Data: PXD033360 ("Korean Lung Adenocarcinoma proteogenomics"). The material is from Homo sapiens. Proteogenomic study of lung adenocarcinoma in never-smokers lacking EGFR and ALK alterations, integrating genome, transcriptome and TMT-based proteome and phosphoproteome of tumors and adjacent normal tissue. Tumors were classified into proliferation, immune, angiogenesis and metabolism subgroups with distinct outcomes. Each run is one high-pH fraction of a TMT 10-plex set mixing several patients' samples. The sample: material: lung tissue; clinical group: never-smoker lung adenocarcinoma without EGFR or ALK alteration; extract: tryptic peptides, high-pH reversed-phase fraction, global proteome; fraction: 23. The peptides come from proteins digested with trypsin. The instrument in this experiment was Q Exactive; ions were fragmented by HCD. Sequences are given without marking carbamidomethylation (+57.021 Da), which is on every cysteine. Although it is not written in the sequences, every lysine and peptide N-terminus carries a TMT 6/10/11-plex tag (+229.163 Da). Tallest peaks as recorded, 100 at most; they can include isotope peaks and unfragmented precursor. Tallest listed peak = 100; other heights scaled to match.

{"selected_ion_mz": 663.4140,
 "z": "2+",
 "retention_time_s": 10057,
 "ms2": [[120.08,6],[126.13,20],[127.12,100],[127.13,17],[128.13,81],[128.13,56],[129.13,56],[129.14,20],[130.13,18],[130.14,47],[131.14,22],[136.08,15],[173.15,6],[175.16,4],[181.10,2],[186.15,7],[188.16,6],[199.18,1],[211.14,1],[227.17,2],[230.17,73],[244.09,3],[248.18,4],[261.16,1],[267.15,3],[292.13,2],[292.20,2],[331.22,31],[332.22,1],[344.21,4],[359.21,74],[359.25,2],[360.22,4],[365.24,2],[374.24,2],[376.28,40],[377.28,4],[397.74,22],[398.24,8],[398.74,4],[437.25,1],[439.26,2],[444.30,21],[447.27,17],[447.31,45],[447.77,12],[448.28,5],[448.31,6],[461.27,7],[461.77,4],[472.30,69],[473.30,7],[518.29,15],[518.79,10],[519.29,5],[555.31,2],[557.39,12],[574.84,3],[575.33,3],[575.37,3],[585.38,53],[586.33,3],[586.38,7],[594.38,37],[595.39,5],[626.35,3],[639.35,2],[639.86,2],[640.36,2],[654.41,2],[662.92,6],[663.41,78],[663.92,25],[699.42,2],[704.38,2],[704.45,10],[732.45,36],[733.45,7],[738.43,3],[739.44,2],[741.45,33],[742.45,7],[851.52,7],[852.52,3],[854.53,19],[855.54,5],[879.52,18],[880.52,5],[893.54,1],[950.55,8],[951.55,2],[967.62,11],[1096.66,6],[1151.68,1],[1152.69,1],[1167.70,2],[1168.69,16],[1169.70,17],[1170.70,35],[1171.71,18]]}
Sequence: ELLDLHK (0.65) or something unlisted (0.35)
Matched peaks: 376.28 -> y1 +K | 741.45 -> y4 +DLH | 854.53 -> y5 +L | 967.62 -> y6 +L | 359.21 -> b1 +E | 472.30 -> b2 +L | 585.38 -> b3 +L | 950.55 -> b6 +DLH | 359.25 -> y1-NH3 | 331.22 -> a1 | 444.30 -> a2 | 557.39 -> a3 | 654.41 -> parent-H2O++ | 663.41 -> parent++ | 199.18 -> int LL-CO | 227.17 -> int LL | 230.17 -> cleaved tag | 126.13 -> reporter | 127.12 -> reporter | 127.13 -> reporter | 128.13 -> reporter | 128.13 -> reporter | 129.13 -> reporter | 129.14 -> reporter | 130.13 -> reporter | 130.14 -> reporter | 131.14 -> reporter | 332.22 -> a1 13C | 360.22 -> b1 13C | 377.28 -> y1 13C | 473.30 -> b2 13C | 586.38 -> b3 13C | 663.92 -> parent++ 13C | 742.45 -> y4 13C | 855.54 -> y5 13C | 951.55 -> b6 13C